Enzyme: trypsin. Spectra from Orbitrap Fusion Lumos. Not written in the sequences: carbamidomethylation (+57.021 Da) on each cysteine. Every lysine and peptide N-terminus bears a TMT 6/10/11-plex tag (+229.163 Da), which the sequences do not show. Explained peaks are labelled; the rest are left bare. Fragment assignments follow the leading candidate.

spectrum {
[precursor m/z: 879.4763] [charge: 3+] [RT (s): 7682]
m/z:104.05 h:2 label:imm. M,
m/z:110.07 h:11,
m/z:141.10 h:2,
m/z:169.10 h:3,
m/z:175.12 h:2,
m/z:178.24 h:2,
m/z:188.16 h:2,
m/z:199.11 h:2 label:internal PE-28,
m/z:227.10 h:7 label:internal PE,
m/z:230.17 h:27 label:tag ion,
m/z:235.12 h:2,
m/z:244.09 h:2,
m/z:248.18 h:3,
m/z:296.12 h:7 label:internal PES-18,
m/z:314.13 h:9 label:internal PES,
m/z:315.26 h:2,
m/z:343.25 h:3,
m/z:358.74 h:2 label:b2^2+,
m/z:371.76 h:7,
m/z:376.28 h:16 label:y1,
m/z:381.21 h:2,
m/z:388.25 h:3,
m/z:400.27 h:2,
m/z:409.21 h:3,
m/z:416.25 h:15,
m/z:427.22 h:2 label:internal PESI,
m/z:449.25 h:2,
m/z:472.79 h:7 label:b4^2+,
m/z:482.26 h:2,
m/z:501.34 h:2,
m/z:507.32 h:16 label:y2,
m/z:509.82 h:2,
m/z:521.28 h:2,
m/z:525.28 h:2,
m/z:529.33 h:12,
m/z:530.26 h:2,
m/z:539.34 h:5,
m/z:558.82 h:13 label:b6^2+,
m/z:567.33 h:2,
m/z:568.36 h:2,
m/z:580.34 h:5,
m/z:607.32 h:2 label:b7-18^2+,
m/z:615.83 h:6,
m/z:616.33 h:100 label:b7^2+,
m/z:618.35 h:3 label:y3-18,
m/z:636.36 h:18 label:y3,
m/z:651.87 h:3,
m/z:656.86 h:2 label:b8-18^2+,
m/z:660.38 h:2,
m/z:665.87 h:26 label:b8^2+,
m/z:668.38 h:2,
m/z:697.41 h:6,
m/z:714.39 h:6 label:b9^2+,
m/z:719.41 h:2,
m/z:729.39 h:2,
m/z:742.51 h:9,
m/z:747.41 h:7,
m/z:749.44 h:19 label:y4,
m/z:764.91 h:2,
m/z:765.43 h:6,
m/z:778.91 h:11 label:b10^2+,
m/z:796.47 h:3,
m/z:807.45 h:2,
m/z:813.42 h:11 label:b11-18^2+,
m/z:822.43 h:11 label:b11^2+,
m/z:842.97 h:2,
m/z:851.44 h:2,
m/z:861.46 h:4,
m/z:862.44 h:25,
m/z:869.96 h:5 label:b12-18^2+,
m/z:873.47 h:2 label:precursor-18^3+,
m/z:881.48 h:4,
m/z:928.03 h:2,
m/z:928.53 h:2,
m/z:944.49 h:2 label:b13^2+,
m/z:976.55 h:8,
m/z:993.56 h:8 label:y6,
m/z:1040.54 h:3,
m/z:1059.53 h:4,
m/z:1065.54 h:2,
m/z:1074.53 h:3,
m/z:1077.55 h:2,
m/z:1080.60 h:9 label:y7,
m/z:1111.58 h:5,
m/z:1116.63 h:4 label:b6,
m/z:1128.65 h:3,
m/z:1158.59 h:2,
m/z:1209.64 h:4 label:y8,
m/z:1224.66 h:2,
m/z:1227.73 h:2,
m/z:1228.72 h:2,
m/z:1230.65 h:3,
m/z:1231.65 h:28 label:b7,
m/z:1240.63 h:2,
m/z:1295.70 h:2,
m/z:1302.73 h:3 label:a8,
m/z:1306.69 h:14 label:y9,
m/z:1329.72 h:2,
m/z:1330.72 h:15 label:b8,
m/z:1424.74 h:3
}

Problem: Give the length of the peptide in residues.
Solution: 17 residues.

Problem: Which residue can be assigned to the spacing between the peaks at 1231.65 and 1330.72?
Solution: Observed 99.07, residue mass 99.07, matched to valine (V).

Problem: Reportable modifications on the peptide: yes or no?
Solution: No, nothing to report.

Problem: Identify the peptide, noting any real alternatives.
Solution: KEVEGDDVPESIMLEMK (99%)

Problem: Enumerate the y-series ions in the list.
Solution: y1, y2, y3, y4, y6, y7, y8 and y9.

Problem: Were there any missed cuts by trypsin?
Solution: The enzyme failed to cut after K1, giving a count of 1.

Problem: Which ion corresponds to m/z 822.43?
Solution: Peak m/z 822.43 -> b11^2+: the first 11 residues (KEVEGDDVPES), charge 2+.

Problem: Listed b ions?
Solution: b2, b4, b6, b7, b8, b9, b10, b11 and b13.